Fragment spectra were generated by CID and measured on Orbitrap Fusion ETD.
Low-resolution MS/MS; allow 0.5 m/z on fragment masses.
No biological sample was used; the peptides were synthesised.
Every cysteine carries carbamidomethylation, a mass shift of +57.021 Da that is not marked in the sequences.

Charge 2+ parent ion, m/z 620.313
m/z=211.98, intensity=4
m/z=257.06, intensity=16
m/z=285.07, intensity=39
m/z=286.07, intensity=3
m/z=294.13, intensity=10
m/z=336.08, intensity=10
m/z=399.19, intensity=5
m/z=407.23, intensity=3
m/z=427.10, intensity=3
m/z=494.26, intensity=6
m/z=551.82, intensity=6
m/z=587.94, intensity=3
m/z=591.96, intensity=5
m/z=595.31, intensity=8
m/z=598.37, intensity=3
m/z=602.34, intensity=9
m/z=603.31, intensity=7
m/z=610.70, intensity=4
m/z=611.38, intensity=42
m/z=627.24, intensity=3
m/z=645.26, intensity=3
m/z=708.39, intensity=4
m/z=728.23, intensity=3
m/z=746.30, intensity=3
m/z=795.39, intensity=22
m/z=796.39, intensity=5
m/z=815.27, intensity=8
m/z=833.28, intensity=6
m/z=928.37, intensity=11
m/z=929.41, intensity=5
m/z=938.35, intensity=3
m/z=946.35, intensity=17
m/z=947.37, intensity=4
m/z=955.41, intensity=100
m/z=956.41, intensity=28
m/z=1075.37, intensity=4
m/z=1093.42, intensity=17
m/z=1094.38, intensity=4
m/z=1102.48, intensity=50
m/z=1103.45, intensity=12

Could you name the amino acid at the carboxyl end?
Lysine, written K.

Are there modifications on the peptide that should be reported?
No modifications to list.

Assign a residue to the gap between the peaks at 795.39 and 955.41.
The match is cysteine (C) with carbamidomethylation: gap 160.02, residue mass 160.03.

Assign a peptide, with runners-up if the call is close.
HFCSITSLFK
How sure: 0.99

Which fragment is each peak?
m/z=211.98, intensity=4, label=unknown
m/z=257.06, intensity=16, label=a2+
m/z=285.07, intensity=39, label=b2+
m/z=286.07, intensity=3, label=unknown
m/z=294.13, intensity=10, label=y2+
m/z=336.08, intensity=10, label=unknown
m/z=399.19, intensity=5, label=unknown
m/z=407.23, intensity=3, label=y3+
m/z=427.10, intensity=3, label=b3-H2O+
m/z=494.26, intensity=6, label=y4+
m/z=551.82, intensity=6, label=y9++
m/z=587.94, intensity=3, label=unknown
m/z=591.96, intensity=5, label=unknown
m/z=595.31, intensity=8, label=y5+
m/z=598.37, intensity=3, label=unknown
m/z=602.34, intensity=9, label=unknown
m/z=603.31, intensity=7, label=unknown
m/z=610.70, intensity=4, label=unknown
m/z=611.38, intensity=42, label=p-H2O++
m/z=627.24, intensity=3, label=b5-H2O+
m/z=645.26, intensity=3, label=b5+
m/z=708.39, intensity=4, label=y6+
m/z=728.23, intensity=3, label=b6-H2O+
m/z=746.30, intensity=3, label=b6+
m/z=795.39, intensity=22, label=y7+
m/z=796.39, intensity=5, label=y7+ M+1
m/z=815.27, intensity=8, label=b7-H2O+
m/z=833.28, intensity=6, label=b7+
m/z=928.37, intensity=11, label=b8-H2O+
m/z=929.41, intensity=5, label=b8-H2O+ M+1
m/z=938.35, intensity=3, label=y8-NH3+
m/z=946.35, intensity=17, label=b8+
m/z=947.37, intensity=4, label=b8+ M+1
m/z=955.41, intensity=100, label=y8+
m/z=956.41, intensity=28, label=y8+ M+1
m/z=1075.37, intensity=4, label=b9-H2O+
m/z=1093.42, intensity=17, label=b9+
m/z=1094.38, intensity=4, label=b9+ M+1
m/z=1102.48, intensity=50, label=y9+
m/z=1103.45, intensity=12, label=y9+ M+1

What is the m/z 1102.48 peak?
m/z 1102.48, ion y9+, the last 9 residues (FCSITSLFK), charge 1+.

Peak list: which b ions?
b2, b5, b6, b7, b8 and b9.

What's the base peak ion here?
m/z 955.41 is labelled y8+, which refers to the last 8 residues (CSITSLFK), charge 1+.

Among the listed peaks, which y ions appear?
y2, y3, y4, y5, y6, y7, y8 and y9.